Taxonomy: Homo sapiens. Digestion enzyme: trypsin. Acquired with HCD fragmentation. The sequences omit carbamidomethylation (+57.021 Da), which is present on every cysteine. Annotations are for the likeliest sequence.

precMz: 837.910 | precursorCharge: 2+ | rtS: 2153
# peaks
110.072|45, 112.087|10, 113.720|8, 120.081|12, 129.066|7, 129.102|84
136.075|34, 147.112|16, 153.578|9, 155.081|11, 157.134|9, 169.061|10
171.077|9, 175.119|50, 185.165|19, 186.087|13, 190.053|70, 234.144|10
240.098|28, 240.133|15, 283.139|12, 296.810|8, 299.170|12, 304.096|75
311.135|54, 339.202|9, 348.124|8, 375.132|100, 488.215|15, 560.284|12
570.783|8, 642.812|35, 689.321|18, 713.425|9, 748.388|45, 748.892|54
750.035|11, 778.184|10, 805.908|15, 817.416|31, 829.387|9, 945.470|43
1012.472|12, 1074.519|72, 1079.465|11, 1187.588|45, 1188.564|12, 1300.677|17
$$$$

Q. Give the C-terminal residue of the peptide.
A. Arginine, symbol R.

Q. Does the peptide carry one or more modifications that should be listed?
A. Yes, list acetylation on the N-terminus and oxidation on M1.

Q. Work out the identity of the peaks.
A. 175.119 -> y(1) +R | 560.284 -> y(4) +QQE | 689.321 -> y(5) +E | 817.416 -> y(6) +K | 945.470 -> y(7) +Q | 1074.519 -> y(8) +E | 1187.588 -> y(9) +L | 1300.677 -> y(10) +L | 190.053 -> b(1) +[Acetyl]-M[Oxidation] | 304.096 -> b(2) +N | 375.132 -> b(3) +A | 488.215 -> b(4) +L | 240.098 -> b(2)-CH4SO | 311.135 -> b(3)-CH4SO | 805.908 -> precursor-CH4SO 2+ | 829.387 -> precursor-NH3 2+ | 186.087 -> int(NA) | 299.170 -> int(NAL) | 112.087 -> R-NH3 immonium

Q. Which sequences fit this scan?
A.
#1 [Acetyl]-M[Oxidation]NALLEQKEQQER - 99%

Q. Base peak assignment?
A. You are looking at b(3) at m/z 375.132, which corresponds to the first 3 residues (MNA), charge 1+.

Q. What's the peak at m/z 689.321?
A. Ion y(5) is the peak at m/z 689.321: the last 5 residues (EQQER), charge 1+.

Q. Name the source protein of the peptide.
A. Ankyrin repeat domain-containing protein 40 (ANKRD40, Q6AI12), residues 1 to 13.

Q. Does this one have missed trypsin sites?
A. 1; cleavage was missed after K8.